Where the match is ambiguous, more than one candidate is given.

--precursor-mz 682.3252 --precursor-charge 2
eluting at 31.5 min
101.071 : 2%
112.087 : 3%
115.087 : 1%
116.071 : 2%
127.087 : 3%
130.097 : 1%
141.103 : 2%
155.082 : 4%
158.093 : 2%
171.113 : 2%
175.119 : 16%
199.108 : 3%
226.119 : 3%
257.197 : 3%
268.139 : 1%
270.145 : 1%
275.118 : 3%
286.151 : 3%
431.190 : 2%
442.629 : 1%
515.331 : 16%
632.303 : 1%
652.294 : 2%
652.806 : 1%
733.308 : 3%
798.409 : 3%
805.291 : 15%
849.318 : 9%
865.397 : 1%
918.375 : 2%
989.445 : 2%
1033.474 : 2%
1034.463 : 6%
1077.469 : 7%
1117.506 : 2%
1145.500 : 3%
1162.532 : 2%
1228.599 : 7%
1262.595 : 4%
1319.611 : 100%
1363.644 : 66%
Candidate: TPAPC[+57.0215]NADLVQR plus a sodium ion in place of a proton (+21.982 Da), site not determined (0.40)
Measured neutral mass: 1362.636 Da
Annotated peaks:
1363.64: precursor
515.33: y4
175.12: y1
849.32: b8
1077.47: y9-NH3
1262.60: y11
286.15: y2-NH3
112.09: immonium R-NH3
199.11: b2
171.11: a2
158.09: y1-NH3
101.07: immonium Q
270.15: b3

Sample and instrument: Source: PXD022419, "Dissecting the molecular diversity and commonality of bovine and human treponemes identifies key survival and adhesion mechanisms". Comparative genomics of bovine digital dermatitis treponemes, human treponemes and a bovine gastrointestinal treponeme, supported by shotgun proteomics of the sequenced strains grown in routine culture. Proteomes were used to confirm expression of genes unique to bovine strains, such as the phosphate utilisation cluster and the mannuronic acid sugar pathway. Sample details: material: cell pellet. The proteins had been digested by trypsin. What were the spectra measured on? Q Exactive.